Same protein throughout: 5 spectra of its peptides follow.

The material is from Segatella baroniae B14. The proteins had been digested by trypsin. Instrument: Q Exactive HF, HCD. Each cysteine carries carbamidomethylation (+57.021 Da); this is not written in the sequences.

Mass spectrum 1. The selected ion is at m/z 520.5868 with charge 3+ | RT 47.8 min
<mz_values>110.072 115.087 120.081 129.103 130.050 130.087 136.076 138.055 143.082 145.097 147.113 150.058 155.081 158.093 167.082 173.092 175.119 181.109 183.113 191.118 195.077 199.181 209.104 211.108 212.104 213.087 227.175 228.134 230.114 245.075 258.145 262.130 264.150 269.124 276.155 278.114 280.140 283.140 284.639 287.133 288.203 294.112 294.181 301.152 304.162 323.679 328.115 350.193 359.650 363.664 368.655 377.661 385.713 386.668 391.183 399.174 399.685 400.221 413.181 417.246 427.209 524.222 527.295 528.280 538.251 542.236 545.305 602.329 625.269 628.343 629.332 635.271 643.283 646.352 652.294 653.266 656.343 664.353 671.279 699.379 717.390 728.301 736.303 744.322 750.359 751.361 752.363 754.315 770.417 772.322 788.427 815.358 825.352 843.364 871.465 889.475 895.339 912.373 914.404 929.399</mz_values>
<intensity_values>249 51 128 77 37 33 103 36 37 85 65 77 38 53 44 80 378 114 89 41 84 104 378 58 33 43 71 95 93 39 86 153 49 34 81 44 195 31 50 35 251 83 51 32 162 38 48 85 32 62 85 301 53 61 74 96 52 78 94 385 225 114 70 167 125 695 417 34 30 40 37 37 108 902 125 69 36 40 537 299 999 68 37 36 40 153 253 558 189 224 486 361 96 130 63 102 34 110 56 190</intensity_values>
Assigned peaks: 717.390 y6; 646.352 y5; 542.236 b5; 754.315 b7-H2O; 671.279 b6; 788.427 y7; 545.305 y4; 417.246 y3; 209.104 b2; 175.119 y1; 377.661 b7-H2O++; 699.379 y6-H2O; 110.072 Imm-H; 427.209 b4; 772.322 b7; 280.140 b3; 770.417 y7-H2O; 528.280 y4-NH3; 304.162 y2; 262.130 b3-H2O; 843.364 b8; 120.081 Imm-F; 181.109 a2; 524.222 b5-H2O; 643.283 a6; 889.475 y8; 825.352 b8-H2O; 413.181 b8-H2O++; 230.114 int TQ; 350.193 y6-H2O++; 145.097 int TA-CO; 173.092 int TA; 400.221 y3-NH3; 527.295 y4-H2O; 653.266 b6-H2O; 871.465 y8-H2O; 386.668 b7++; 914.404 b9; 385.713 y7-H2O++; 158.093 y1-NH3; 115.087 int AA-CO; 264.150 y4-H2O++; 628.343 y5-H2O; 245.075 int DE; 323.679 y5++; 155.081 int TA-H2O; 143.082 int AA; 629.332 y5-NH3; 287.133 y2-NH3; 212.104 int TQ-H2O; 301.152 int ATQ; 283.140 int ATQ-H2O
Likeliest peptide: HAAFDETAATQLER (0.99)

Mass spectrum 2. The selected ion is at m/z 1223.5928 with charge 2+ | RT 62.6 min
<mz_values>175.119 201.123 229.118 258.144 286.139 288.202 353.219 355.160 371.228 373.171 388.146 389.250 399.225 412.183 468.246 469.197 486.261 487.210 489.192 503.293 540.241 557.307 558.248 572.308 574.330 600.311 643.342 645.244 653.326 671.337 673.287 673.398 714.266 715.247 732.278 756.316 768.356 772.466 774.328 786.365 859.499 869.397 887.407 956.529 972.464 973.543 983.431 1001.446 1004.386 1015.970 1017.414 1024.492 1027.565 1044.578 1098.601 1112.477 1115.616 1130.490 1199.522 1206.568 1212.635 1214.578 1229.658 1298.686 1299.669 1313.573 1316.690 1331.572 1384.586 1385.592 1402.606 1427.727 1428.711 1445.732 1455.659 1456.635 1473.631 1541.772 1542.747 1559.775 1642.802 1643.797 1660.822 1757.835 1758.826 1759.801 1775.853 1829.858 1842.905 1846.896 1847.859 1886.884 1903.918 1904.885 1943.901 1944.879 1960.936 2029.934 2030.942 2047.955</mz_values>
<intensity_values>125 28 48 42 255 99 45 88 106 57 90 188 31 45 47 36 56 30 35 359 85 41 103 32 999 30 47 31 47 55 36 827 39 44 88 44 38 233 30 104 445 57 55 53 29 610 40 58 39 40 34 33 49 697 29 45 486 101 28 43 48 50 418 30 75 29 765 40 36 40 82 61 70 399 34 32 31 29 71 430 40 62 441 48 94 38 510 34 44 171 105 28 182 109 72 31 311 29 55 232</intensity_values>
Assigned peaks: 574.330 y5; 673.398 y6; 1316.690 y13; 1044.578 y10; 973.543 y9; 1775.853 y17; 1115.616 y11; 859.499 y8; 1660.822 y16; 1559.775 y15; 1229.658 y12; 1445.732 y14; 503.293 y4; 1960.936 y20; 286.139 b3; 772.466 y7; 2047.955 y21; 389.250 y3; 1903.918 y19; 1846.896 y18; 175.119 y1; 371.228 a4; 786.365 b9; 1130.490 b12; 288.202 y2; 1758.826 y17-NH3; 1402.606 b15; 1299.669 y13-NH3; 1943.901 b21; 1542.747 y15-NH3; 1428.711 y14-NH3; 1643.797 y16-NH3; 1427.727 y14-H2O; 1001.446 b11; 373.171 int DGLS; 869.397 b10-H2O; 486.261 b5; 887.407 b10; 671.337 b8; 2030.942 y21-NH3; 1214.578 prec-H2O++; 229.118 b2; 1757.835 y17-H2O; 1212.635 y12-NH3; 653.326 b8-H2O; 468.246 b5-H2O; 643.342 a8; 1112.477 b12-H2O; 258.144 a3; 557.307 y5-NH3; 1385.592 b15-NH3; 983.431 b11-H2O; 1331.572 b14; 1015.970 y21-NH3++; 1642.802 y16-H2O; 768.356 b9-H2O; 1384.586 b15-H2O; 1829.858 y18-NH3; 1024.492 y21++; 1473.631 b16; 399.225 b4; 1298.686 y13-H2O; 2029.934 y21-H2O; 1313.573 b14-H2O; 1541.772 y15-H2O; 1098.601 y11-NH3; 972.464 y20-NH3++; 1199.522 b13-H2O; 201.123 a2; 1886.884 y19-NH3
Likeliest peptide: IDGLSGGADTNESNAANSVVANTLR (0.99)

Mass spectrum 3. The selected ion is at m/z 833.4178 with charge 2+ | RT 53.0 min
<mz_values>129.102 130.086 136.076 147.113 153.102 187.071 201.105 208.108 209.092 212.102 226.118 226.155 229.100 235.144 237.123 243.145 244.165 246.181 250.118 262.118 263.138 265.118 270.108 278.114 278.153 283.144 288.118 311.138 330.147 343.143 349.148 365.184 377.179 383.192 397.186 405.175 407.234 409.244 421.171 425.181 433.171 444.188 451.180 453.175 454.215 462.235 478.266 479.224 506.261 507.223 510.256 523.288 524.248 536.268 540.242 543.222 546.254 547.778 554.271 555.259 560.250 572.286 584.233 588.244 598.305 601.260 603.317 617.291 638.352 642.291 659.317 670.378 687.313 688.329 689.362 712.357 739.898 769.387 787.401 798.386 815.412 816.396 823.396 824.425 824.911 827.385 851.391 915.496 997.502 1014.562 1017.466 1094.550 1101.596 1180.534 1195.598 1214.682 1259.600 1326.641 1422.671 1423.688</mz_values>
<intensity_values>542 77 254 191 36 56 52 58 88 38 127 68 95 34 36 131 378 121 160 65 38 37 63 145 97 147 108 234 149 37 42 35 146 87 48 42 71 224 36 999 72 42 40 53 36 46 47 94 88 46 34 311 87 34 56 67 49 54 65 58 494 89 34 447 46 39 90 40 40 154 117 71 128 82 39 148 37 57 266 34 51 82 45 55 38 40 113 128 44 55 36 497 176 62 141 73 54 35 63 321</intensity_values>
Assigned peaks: 129.102 y1-H2O; 1094.550 y10; 244.165 y2; 1423.688 y13; 136.076 Imm-Y; 147.113 y1; 330.147 int PMT; 1195.598 y11; 243.145 b2; 226.118 b2-NH3; 572.286 b5; 383.192 int PGID; 130.086 y1-NH3; 226.155 y2-H2O; 554.271 b5-H2O; 1422.671 b13; 555.259 b5-NH3; 547.778 y10++; 1259.600 b12; 546.254 int PGIDY; 478.266 y4; 598.305 y11++; 997.502 y9; 444.188 int NPMT; 617.291 int PGIDYA; 827.385 y7; 824.911 prec-NH3++; 343.143 int NPM; 454.215 b4-NH3; 421.171 int DYAA; 1326.641 y12
Likeliest peptide: KNPMTPGIDYAAYPK (0.99)
Probably co-isolated: GETYLSVKPSPEVMK/2 at m/z 832.93, with 187.071 b2; 278.153 y2; 288.118 b3; 451.180 b4; 506.261 y4; 603.317 y5; 787.401 y7; 915.496 y8; 1014.562 y9; 1101.596 y10; 1214.682 y11

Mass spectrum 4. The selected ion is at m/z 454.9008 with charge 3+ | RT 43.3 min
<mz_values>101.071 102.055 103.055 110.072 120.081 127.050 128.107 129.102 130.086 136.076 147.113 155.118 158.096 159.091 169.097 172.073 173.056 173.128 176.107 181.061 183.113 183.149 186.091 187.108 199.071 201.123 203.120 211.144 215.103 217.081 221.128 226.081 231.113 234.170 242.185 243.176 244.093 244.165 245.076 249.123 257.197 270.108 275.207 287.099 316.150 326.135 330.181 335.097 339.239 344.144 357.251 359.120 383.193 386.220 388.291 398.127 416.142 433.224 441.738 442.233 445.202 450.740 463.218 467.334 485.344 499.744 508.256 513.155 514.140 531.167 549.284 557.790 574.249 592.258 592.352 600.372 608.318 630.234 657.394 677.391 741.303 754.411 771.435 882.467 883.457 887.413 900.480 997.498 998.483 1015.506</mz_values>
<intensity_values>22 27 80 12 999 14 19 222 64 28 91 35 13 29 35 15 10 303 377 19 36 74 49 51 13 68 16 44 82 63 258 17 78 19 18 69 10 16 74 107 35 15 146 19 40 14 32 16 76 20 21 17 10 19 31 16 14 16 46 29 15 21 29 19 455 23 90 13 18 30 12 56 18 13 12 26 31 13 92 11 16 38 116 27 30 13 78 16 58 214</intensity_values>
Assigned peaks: 120.081 Imm-F; 485.344 y4; 173.128 int TV-CO; 221.128 a2; 129.102 y1-H2O; 1015.506 y9; 275.207 y2; 771.435 y7; 249.123 b2; 657.394 y6; 147.113 y1; 508.256 y9++; 215.103 int VD; 900.480 y8; 231.113 b2-H2O; 339.239 int PIK; 183.149 int PI-CO; 245.076 int DE; 243.176 y4++; 201.123 int TV; 130.086 y1-NH3; 217.081 int DE-CO; 998.483 y9-NH3; 557.790 y10++; 187.108 int VD-CO; 441.738 y8-H2O++; 211.144 int PI; 316.150 int TVD; 754.411 y7-NH3; 183.113 int TV-H2O; 257.197 y2-H2O; 330.181 b3-H2O; 388.291 y3; 608.318 y11++; 883.457 y8-NH3; 442.233 y8-NH3++; 463.218 b4; 102.055 Imm-E; 882.467 y8-H2O; 600.372 y5; 499.744 y9-NH3++; 450.740 y8++; 344.144 int VDE; 467.334 y4-H2O; 287.099 int NGD; 386.220 y7++; 574.249 b5-H2O; 242.185 int IK; 359.120 int DEN; 226.081 int EN-H2O; 997.498 y9-H2O; 270.108 int GDP; 172.073 int NG; 416.142 int DENG; 326.135 int VDE-H2O; 592.258 b5; 383.193 int GDPI; 244.093 int EN; 173.056 int GD
Likeliest peptide: FTVDENGDPIKK (0.99)

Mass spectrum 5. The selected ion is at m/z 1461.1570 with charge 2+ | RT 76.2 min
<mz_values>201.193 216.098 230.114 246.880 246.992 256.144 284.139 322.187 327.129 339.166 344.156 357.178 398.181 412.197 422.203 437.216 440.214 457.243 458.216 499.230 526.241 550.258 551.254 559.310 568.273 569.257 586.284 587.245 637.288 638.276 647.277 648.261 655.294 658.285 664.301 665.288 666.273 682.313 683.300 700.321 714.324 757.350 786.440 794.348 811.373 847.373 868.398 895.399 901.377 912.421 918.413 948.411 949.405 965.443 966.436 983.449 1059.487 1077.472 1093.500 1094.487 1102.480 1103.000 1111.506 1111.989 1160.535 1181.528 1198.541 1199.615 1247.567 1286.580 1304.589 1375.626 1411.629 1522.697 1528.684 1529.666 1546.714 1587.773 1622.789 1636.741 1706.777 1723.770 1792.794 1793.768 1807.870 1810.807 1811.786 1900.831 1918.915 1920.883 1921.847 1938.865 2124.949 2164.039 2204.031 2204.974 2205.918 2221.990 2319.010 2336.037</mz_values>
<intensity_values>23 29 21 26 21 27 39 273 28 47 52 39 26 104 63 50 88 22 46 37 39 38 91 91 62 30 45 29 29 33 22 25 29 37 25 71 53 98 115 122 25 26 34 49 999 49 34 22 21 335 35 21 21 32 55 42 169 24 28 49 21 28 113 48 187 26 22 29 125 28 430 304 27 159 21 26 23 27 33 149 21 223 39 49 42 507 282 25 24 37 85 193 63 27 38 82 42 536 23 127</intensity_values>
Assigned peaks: 811.373 y6; 2221.990 y19; 1810.807 y16; 1304.589 y11; 912.421 y7; 1375.626 y12; 322.187 y2; 1723.770 y15; 1938.865 y17; 1160.535 y9; 1059.487 y8; 1522.697 y13; 1636.741 y14; 2336.037 y20; 1247.567 y10; 700.321 b6; 683.300 b6-NH3; 1111.506 b9; 412.197 int PWQ; 682.313 b6-H2O; 551.254 y4; 440.214 b4-H2O; 1921.847 y17-NH3; 2204.974 y19-NH3; 2124.949 y18; 568.273 b5-H2O; 966.436 b8-NH3; 344.156 int NTQ; 437.216 y3; 1793.768 y16-NH3; 1094.487 b9-NH3; 794.348 y6-NH3; 339.166 b3-H2O; 586.284 b5; 983.449 b8; 357.178 b3; 526.241 int QNPW; 1792.794 y16-H2O; 284.139 int PW; 499.230 int PWQS; 965.443 b8-H2O; 569.257 b5-NH3; 216.098 int NT; 1093.500 b9-H2O; 1286.580 y11-H2O; 1103.000 y19-NH3++; 256.144 int PW-CO; 1529.666 b13-NH3; 398.181 int NPW; 1181.528 b10-NH3; 714.324 y5; 2319.010 y20-NH3; 1546.714 b13; 457.243 int LNTQ; 1198.541 b10; 895.399 y7-NH3; 230.114 int TQ; 1102.480 y19-H2O++; 1528.684 b13-H2O
Likeliest peptide: ELNTQNPWQSSNFAGSTFTPYNDFR (0.99)

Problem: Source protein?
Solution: Outer membrane protein (PBR_0606, D8DZK0).

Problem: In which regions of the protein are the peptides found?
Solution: IDGLSGGADTNESNAANSVVANTLR (351-375), HAAFDETAATQLER (644-657), ELNTQNPWQSSNFAGSTFTPYNDFR (759-783), FTVDENGDPIKK (847-858), KNPMTPGIDYAAYPK (1040-1054).

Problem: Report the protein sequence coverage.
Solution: Residues covered: 91; residues in the protein: 1066; coverage: 9%.